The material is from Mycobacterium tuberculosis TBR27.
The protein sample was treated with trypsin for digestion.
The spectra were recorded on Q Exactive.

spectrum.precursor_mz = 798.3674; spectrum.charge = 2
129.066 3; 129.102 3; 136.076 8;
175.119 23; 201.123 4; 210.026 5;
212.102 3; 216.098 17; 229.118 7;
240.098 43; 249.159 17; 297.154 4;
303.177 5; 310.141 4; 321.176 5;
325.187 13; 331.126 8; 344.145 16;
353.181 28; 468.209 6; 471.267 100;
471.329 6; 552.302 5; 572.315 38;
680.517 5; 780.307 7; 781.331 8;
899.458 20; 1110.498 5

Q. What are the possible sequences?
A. (pyro)-QQLDDNTPETPAQR (confidence 99%)

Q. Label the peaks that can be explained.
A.
y1	175.12
y2	303.18
y4	471.27
y5	572.32
y8	899.46
b2	240.10
b3	353.18
b4	468.21
a2	212.10
a3	325.19
int. LD-CO	201.12
int. NT	216.10
int. LD	229.12
int. PAQ	297.15
int. DNT	331.13
int. LDD	344.15

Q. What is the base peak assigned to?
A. m/z 471.267 is assigned as y4, that is, the last 4 residues (PAQR), charge 1+.

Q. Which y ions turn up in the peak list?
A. y1, y2, y4, y5 and y8.

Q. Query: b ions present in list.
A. b2, b3 and b4.